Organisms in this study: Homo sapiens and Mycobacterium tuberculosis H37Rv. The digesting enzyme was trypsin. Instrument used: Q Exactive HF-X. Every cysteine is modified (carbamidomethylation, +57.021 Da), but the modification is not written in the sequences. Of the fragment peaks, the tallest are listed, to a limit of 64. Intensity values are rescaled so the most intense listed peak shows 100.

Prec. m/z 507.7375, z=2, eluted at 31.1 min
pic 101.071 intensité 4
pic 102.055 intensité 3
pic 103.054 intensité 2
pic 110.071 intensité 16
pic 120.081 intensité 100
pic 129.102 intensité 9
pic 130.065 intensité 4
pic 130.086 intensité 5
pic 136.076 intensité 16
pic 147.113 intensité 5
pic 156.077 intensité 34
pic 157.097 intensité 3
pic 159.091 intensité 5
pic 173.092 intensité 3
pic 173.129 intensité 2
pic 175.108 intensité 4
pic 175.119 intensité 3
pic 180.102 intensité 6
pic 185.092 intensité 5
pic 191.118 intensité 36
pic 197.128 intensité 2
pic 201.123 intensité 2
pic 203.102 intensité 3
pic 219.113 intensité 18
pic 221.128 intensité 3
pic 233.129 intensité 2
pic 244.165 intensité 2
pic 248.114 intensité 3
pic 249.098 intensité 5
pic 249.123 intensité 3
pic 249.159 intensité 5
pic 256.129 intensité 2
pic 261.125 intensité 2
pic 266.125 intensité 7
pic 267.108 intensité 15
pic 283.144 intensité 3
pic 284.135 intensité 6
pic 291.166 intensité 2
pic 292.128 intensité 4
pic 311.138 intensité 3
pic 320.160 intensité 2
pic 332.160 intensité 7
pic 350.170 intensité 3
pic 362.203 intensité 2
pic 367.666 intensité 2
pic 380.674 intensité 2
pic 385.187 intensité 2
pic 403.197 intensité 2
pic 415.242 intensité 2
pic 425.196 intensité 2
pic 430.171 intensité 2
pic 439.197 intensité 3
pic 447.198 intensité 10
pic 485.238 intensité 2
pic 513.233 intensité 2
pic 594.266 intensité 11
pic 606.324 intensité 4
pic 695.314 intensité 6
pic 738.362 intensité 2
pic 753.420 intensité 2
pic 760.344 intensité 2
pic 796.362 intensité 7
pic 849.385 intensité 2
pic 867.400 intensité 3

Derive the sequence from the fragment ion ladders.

At charge 2+, a precursor m/z of 507.7375 gives a neutral mass of 1013.460 Da.

With water plus a proton (19.018) as the starting point, the y ladder from the C-terminus reads:
y1 156.077: +137.059 = H
y2 284.135: +128.058 = Q
y3 447.198: +163.063 = Y
y4 594.266: +147.068 = F
y5 695.314: +101.048 = T
y6 796.362: +101.048 = T
y7 867.400: +71.038 = A
Step from the last y ion to MH+: 147.07 = F

b ladder (N-terminus first), start = proton (1.007):
b2 219.113: +218.106 = possibly A + F (order not shown)
b3 320.160: +101.047 = T

The matched peptide is FATTFYQH, calculated mass 1013.461 Da.

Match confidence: very strong
Peak assignments: 101.07 = imm Q, 110.07 = imm H, 120.08 = imm F, 136.08 = imm Y, 156.08 = y1, 173.09 = int AT, 175.11 = int TT-CO, 185.09 = int TT-H2O, 191.12 = a2, 203.10 = int TT, 219.11 = b2, 221.13 = int TF-CO, 249.12 = int TF, 266.13 = y2-H2O, 267.11 = y2-NH3, 283.14 = int FY-CO, 284.14 = y2, 292.13 = int YQ, 311.14 = int FY, 320.16 = b3, 332.16 = int TTF-H2O, 350.17 = int TTF, 403.20 = b4-H2O, 425.20 = y7-H2O 2+, 430.17 = y3-NH3, 439.20 = int FYQ, 447.20 = y3, 513.23 = int TTFY, 594.27 = y4, 695.31 = y5, 796.36 = y6, 849.39 = y7-H2O, 867.40 = y7